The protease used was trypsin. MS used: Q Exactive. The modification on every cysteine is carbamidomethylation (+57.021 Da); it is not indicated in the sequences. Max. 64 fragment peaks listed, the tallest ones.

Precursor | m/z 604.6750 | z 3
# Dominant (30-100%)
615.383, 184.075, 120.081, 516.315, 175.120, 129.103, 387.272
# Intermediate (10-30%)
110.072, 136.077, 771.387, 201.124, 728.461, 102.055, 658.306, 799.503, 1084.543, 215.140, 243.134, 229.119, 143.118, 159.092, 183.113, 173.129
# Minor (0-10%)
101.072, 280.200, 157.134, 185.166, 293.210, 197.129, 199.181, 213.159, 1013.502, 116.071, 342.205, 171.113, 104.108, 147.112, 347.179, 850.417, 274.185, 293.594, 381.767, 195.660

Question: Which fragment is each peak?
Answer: imm. E (102.055); y1 (175.120); y2 (274.185); DIL internal (342.205); y3 (387.272); y4 (516.315); y5 (615.383); b6 (658.306); y6 (728.461); b7 (771.387); y7 (799.503); b9 (1013.502); b10 (1084.543)

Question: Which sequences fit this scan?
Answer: {"GDLEKDILEAIVEIVR": 0.99}

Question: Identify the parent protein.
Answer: Pre-mRNA-splicing factor 18 (NCU00158, Q7RXQ0), residues 287 to 302.

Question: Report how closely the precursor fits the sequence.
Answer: Compared with the calculated m/z (604.6753), the error amounts to -0.5 ppm.

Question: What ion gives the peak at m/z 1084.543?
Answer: The m/z 1084.543 peak is b10, meaning the first 10 residues (GDLEKDILEA), charge 1+.

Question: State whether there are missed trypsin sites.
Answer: Total missed: 1 (after K5).